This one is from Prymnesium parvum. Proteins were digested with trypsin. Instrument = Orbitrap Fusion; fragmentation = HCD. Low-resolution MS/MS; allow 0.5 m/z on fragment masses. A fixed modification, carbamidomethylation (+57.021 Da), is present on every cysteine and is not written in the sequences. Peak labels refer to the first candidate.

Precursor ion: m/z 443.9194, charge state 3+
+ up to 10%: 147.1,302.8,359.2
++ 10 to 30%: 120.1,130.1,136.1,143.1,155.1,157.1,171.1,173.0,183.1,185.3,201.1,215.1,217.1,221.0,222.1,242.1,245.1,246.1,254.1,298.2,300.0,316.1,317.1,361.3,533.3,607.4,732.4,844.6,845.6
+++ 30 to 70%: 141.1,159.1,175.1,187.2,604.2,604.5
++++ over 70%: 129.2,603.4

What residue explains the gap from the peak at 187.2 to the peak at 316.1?
Gap: 128.9 | Match: glutamate (E) | Residue mass: 129.0

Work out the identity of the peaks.
175.1,y1
246.1,y2
359.2,y3
603.4,y5
844.6,y7
187.2,b2
316.1,b3
298.2,b3-H2O
159.1,a2
120.1,F immonium
604.2,y5 M+1

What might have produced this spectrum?
ADEAVLKPFLAR, 0.99

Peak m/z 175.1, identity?
You are looking at y1 at m/z 175.1, which corresponds to the last residue (R), charge 1+.

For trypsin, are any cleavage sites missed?
No, none.

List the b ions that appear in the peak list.
b2 and b3.